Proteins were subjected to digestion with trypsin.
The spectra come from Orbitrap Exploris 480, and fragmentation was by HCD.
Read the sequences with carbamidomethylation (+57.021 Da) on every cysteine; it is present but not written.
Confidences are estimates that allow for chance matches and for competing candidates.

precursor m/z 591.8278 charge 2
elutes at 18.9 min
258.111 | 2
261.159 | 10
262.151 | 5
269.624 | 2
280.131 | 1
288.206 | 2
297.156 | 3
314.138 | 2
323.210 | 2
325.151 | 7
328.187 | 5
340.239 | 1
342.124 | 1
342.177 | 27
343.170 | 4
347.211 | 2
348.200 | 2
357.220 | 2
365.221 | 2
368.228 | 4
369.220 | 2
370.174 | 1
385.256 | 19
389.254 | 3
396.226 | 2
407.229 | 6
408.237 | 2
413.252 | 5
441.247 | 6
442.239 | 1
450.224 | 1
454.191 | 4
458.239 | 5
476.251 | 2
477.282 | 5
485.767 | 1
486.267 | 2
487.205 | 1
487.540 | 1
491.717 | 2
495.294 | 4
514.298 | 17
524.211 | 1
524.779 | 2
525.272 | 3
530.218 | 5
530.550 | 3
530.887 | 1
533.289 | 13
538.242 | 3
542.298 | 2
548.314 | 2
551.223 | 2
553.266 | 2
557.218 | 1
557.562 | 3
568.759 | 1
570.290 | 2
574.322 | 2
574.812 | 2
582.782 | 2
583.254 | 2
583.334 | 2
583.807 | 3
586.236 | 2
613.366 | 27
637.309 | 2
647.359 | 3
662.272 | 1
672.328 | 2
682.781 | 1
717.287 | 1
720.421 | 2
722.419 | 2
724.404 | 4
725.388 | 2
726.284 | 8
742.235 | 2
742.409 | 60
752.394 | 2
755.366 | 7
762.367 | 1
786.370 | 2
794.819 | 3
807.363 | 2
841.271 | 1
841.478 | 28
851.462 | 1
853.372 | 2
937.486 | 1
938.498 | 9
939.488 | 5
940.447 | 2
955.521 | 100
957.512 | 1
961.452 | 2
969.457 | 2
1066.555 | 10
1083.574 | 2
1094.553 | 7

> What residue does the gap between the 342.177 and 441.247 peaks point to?
The gap is 99.070, which matches valine (V), residue mass 99.068.

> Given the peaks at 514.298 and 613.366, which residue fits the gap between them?
A difference of 99.068 is observed; it matches valine (V), residue mass 99.068.

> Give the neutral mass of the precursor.
The expression (m/z − 1.00728) × 2 evaluates to 1181.641 Da.

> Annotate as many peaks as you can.
- y2, 288.206
- b3-NH3, 325.151
- int VEV, 328.187
- b3, 342.177
- y3-NH3, 368.228
- y3, 385.256
- a4, 413.252
- b4, 441.247
- y4, 514.298
- y9-H2O^2, 533.289
- y9^2, 542.298
- b5-NH3, 553.266
- b5, 570.290
- y5, 613.366
- y6-H2O, 724.404
- y6-NH3, 725.388
- y6, 742.409
- y7, 841.478
- y8-NH3, 938.498
- y8, 955.521
- y9-NH3, 1066.555
- y9, 1083.574

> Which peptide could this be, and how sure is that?
* VQNVEVEPLR - 99%